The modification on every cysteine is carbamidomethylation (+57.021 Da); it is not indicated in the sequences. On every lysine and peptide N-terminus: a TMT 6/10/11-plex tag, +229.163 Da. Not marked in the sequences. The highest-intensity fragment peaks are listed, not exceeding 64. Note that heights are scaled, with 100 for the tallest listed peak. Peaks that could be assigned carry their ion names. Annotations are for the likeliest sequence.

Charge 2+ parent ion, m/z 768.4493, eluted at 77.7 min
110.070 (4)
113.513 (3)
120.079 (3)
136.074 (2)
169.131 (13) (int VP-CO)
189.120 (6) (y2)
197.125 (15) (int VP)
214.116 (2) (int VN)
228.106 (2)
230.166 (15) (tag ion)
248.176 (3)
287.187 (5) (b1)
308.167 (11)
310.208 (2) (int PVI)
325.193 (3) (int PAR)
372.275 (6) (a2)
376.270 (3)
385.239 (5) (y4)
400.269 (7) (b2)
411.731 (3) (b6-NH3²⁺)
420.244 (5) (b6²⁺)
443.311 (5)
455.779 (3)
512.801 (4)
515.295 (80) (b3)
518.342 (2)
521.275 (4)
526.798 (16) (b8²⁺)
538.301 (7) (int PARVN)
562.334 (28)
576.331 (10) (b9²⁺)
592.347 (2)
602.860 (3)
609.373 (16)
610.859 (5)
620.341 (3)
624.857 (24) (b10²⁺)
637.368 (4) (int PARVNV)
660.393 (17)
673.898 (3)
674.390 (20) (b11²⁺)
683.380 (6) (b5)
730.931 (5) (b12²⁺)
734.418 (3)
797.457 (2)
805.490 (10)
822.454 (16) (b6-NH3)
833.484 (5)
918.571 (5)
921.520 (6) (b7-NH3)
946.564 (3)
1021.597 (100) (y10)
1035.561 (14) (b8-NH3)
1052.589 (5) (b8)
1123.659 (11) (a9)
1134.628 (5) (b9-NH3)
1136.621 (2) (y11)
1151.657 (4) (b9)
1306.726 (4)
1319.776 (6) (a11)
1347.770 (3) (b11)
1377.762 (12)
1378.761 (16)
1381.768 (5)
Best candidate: GLDPARVNVPVIG (99%)
PTMs: only the fixed ones
Chemical formula: C66[13C]4H119N18[15N]O19
Precursor mass error: -12.6 ppm
Cleavages seen: 10 of 12
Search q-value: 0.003
Protein: Malate dehydrogenase, mitochondrial (Mdh2, P08249)

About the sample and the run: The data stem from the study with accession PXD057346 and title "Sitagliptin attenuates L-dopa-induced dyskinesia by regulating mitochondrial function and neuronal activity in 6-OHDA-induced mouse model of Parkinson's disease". The sample originates from Mus musculus. Conditions of this sample: run type: fraction series; material: striatum; mixed conditions: vehicle + L-dopa and sitagliptin + L-dopa; fraction: fraction 05. For digestion, trypsin was used. Instrument and fragmentation method: Orbitrap Exploris 240, HCD.